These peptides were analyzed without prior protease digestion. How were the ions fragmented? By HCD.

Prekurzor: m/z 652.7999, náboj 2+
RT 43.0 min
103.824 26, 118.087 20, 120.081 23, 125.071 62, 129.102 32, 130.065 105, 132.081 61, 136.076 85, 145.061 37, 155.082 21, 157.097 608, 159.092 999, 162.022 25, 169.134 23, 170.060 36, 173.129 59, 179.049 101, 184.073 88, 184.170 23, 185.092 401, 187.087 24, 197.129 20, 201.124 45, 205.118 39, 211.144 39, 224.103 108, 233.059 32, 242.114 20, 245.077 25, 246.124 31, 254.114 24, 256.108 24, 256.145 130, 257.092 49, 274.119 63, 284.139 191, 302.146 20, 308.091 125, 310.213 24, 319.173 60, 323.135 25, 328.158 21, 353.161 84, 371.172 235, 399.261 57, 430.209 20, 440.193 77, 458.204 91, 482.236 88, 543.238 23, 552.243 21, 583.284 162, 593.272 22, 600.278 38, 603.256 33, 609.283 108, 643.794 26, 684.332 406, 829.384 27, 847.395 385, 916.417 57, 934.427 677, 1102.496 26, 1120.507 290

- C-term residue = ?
  The residue is serine (S).

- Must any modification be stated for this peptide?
  Nope.

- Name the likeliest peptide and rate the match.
  SPWSYTTYRGS, probability 99%

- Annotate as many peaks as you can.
  Y immonium = 136.076, y2-H2O = 145.061, a2 = 157.097, W immonium = 159.092, b2 = 185.092, internal WS-CO = 246.124, internal WS-H2O = 256.108, internal PW-CO = 256.145, internal WS = 274.119, internal PW = 284.139, y3-NH3 = 302.146, y3 = 319.173, b3-H2O = 353.161, b3 = 371.172, a4 = 430.209, b4-H2O = 440.193, b4 = 458.204, y4 = 482.236, y9-NH3++ = 552.243, y5 = 583.284, b10++ = 600.278, b5-H2O = 603.256, y10++ = 609.283, precursor-H2O++ = 643.794, y6 = 684.332, y7-H2O = 829.384, y7 = 847.395, y8-H2O = 916.417, y8 = 934.427, y9-H2O = 1102.496, y9 = 1120.507

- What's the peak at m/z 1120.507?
  The ion observed at m/z 1120.507 is y9. It represents the last 9 residues (WSYTTYRGS), charge 1+.

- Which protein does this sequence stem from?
  5-hydroxyisourate hydrolase (Urah, Q9CRB3), residues 108 to 118.